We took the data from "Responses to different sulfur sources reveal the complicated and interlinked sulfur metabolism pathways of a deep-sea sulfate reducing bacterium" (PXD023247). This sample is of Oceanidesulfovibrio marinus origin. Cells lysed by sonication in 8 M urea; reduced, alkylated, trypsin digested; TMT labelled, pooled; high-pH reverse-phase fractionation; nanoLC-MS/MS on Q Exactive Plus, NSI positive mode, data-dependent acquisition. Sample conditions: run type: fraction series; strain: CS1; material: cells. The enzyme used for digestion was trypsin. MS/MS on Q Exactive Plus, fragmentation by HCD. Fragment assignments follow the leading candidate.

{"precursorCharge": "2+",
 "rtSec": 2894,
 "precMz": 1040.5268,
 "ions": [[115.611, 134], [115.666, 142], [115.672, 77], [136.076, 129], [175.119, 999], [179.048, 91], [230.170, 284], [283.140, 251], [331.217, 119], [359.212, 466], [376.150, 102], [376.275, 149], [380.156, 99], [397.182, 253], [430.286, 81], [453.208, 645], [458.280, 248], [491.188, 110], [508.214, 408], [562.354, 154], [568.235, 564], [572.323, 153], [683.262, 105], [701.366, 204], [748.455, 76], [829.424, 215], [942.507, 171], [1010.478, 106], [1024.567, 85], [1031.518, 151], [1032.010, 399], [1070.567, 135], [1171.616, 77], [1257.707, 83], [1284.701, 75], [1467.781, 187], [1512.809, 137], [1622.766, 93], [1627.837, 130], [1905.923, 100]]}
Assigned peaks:
Y immonium	136.076
y1	175.119
whole tag	230.170
a1	331.217
b1	359.212
a2	430.286
y3	453.208
b2	458.280
y4	568.235
b3	572.323
y5	683.262
b4	701.366
b5	829.424
b6	942.507
y8	1010.478
p-18^2	1031.518
p-17^2	1032.010
b7	1070.567
b8	1171.616
b9	1284.701
b11	1512.809
y13	1622.766
b12	1627.837
b14	1905.923
Call: (tmt)-EVNEQLQTLIDDYDR [99%]
Mods: a TMT 6/10/11-plex tag on the N-terminus
Chemical formula: C86[13C]4H143N22[15N]O33
Theoretical neutral mass: 2079.0323 Da
Precursor error: +3.2 ppm
Explained intensity: 71%
From protein: DNA-directed RNA polymerase subunit beta (rpoB, A0ABX6NLD5)
Position in protein: 1025-1039
Order taken from the database: Y13-D14